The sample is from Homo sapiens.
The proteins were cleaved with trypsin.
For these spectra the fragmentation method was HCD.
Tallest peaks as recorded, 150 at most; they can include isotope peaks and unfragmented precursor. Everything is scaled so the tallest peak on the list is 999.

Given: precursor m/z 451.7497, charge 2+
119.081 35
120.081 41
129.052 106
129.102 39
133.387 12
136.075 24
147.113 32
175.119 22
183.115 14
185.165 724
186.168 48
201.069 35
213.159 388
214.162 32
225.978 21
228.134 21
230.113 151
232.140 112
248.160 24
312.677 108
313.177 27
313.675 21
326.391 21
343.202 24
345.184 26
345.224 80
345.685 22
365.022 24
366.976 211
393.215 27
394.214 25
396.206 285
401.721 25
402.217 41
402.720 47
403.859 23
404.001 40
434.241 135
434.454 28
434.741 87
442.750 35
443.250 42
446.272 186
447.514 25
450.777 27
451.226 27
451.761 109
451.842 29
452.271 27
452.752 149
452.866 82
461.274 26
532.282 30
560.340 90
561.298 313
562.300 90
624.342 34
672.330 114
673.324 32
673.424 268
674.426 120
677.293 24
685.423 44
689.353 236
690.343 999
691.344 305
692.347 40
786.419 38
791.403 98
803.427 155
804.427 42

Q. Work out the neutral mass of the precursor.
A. Result 901.485 Da; calc: (m/z − 1.00728) × 2.

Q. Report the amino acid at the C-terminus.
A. R, arginine.

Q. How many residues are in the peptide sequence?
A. 8 residues long.

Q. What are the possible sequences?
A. VLQ(deam)DTLGR 0.99

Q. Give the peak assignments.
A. y1 175.119 | a2 185.165 | a2 M+1 186.168 | b2 213.159 | b2 M+1 214.162 | y2 232.140 | y3 345.224 | y7-H2O++ 393.215 | y7++ 402.217 | precursor-H2O++ 442.750 | y4 446.272 | y5 561.298 | y5 M+1 562.300 | y6-H2O 672.330 | y6 690.343 | y6 M+1 691.344 | y6 M+2 692.347 | y7 803.427 | y7 M+1 804.427

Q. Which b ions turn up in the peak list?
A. b2.

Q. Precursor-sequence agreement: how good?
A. The calculated value is m/z 451.7507, and the resulting error is -2.3 ppm.

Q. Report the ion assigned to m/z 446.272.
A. m/z 446.272 is identified as y4, representing the last 4 residues (TLGR), charge 1+.

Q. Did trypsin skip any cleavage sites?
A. It has none.